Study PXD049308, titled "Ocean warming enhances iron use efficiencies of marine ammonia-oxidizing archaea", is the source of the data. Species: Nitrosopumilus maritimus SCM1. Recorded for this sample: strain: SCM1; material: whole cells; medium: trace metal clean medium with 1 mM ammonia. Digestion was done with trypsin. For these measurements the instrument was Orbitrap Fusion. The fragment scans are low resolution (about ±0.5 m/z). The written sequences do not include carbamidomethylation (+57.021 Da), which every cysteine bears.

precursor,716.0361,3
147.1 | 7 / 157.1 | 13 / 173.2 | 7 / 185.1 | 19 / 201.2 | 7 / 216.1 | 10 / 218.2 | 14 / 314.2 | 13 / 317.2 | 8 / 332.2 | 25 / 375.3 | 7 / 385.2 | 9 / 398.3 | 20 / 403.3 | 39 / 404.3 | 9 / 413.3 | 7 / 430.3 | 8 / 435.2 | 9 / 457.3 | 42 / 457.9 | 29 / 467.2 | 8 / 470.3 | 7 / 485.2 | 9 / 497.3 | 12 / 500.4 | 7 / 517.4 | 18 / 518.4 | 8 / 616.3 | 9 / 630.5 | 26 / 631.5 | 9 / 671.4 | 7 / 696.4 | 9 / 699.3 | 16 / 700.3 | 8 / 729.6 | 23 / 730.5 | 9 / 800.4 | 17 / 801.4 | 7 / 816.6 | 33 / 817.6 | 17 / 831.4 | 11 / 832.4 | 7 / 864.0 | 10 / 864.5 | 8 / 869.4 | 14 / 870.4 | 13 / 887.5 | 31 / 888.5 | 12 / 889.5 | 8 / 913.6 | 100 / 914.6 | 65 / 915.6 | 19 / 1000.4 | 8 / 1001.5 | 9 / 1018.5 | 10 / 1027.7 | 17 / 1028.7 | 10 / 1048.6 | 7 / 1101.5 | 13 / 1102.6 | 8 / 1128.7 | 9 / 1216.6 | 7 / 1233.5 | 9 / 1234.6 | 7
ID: SPFAPGNESMTNPSVLSLVAK [confident]
Modified residues: none; Calculated monoisotopic mass: 2145.0776 Da; Error: +4.1 ppm; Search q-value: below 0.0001; Order not shown by the fragments: S1-P2, P5-N7
Fragment annotation: y1 = 147.1 | a2 = 157.1 | b2 = 185.1 | y2-NH3 = 201.2 | y2 = 218.2 | b3-H2O = 314.2 | y3 = 317.2 | b3 = 332.2 | a4 = 375.3 | b4-H2O = 385.2 | b4 = 403.3 | b4 isotope = 404.3 | y4-NH3 = 413.3 | y4 = 430.3 | y9^2 = 457.3 | y5 = 517.4 | y5 isotope = 518.4 | y6 = 630.5 | y6 isotope = 631.5 | b7 = 671.4 | y7 = 729.6 | y7 isotope = 730.5 | b8 = 800.4 | b8 isotope = 801.4 | y8 = 816.6 | y8 isotope = 817.6 | b9-H2O = 869.4 | b9 = 887.5 | b9 isotope = 888.5 | y9 = 913.6 | y9 isotope = 914.6 | b10-NH3 = 1001.5 | b10 = 1018.5 | y10 = 1027.7 | y10 isotope = 1028.7 | b11-H2O = 1101.5 | b11-H2O isotope = 1102.6 | y11 = 1128.7 | b12-NH3 = 1216.6 | b12 = 1233.5 | b12 isotope = 1234.6